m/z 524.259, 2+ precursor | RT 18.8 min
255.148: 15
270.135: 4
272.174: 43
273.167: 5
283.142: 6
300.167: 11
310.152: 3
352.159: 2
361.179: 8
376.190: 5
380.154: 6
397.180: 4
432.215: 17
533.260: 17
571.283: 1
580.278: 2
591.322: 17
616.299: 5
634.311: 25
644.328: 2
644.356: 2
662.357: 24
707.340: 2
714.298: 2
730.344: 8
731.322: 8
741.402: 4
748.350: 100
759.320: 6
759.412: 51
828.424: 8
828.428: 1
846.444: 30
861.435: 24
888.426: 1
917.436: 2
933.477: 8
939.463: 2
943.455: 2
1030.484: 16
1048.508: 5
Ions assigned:
ion	m/z
y3 +GER	361.179
y4 +A	432.215
y5 +T	533.260
y6 +T	634.311
y7 +N	748.350
y8 +I	861.435
b2 +WI	300.167
b5 +NTT	616.299
y7-H2O	730.344
y7-NH3	731.322
b3-NH3	397.180
a2	272.174
Peptide call: WINTTAGER (prob. 0.99)
Molecular formula: C45H70N14O15
Calculated mass: 1046.5145 Da
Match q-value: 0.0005
Specificity: one end was not made by the enzyme
Order not shown by the fragments: G7-R9

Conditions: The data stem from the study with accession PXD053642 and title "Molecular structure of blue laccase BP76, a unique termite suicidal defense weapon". The analysed material came from Neocapritermes taracua. Purified BP76 reduced with TCEP, alkylated with chloroacetamide, digested with LysC then trypsin; nanoLC on C18 (5–35% ACN, 35 min) coupled to timsTOF SCP, positive-mode DDA PASEF. Experimental condition: material: purified blue laccase BP76 protein; extract: LysC and trypsin digest. The protein sample was treated with trypsin for digestion. Instrument used: timsTOF SCP.